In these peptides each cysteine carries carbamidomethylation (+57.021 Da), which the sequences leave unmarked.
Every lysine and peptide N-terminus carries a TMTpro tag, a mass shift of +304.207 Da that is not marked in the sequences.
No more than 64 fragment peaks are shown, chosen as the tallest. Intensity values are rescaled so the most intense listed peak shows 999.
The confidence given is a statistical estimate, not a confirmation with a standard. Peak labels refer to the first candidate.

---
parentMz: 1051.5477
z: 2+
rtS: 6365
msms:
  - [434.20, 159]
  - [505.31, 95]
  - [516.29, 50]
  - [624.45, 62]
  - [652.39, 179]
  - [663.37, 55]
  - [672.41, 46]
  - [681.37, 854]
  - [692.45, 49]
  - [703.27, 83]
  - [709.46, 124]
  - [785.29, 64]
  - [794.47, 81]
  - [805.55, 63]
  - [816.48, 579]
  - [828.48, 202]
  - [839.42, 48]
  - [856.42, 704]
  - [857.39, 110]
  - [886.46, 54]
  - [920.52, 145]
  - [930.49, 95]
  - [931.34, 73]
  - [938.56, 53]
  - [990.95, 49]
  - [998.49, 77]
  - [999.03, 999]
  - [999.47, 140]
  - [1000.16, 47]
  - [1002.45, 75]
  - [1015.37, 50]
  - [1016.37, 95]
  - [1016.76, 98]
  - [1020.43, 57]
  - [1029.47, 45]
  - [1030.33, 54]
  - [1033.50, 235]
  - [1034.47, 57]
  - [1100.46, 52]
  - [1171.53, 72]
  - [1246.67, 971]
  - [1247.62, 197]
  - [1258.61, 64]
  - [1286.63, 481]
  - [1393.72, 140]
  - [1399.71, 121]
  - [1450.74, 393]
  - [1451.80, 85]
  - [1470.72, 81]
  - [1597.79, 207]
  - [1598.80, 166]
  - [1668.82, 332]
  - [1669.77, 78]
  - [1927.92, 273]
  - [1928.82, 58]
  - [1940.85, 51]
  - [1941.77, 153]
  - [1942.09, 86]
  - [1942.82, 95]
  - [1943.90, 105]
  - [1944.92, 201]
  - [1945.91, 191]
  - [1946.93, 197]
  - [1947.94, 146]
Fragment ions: 1246.67 (y11+), 681.37 (a4+), 856.42 (b5+), 816.48 (y7+), 1286.63 (b9+), 1450.74 (y13+), 1668.82 (y15+), 1927.92 (b15+), 1597.79 (y14+), 828.48 (a5+), 1247.62 (y11+ isotope), 652.39 (b3+), 434.20 (b1+), 1393.72 (y12+), 709.46 (b4+), 1399.71 (b10+), 857.39 (b5+ isotope), 505.31 (b2+), 1451.80 (y13+ isotope), 703.27 (y6+), 1470.72 (b11+), 1669.77 (y15+ isotope), 1002.45 (y9+), 1171.53 (b8+), 1258.61 (a9+), 624.45 (a3+), 1928.82 (b15+ isotope), 1100.46 (b7+), 692.45 (b4-NH3+), 839.42 (b5-NH3+)
Leading candidate: EAFGFPFADIAQTLDR [secure]
Mods: only the fixed ones | Elemental formula: C91[13C]7H145N21[15N]2O28 | Intensity explained: 62% | Bond coverage: 11 of 15 | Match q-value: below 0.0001 | From protein: Putative ECF-sigma factor (KY5_0417c, A0A291Q1R2) | Species: Streptomyces formicae | Neutral mass: 2101.081 Da | Order not fixed by the main ion series: P6-F7, Q12-D15

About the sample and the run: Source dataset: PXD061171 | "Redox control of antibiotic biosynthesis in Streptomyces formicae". The sample originates from Streptomyces formicae. The sample: material: whole-cell biomass; medium: SFM agar; time: 5 days growth. enzyme=trypsin. Acquired on Orbitrap Eclipse with CID. Expect fragment mass errors of up to 0.5 m/z.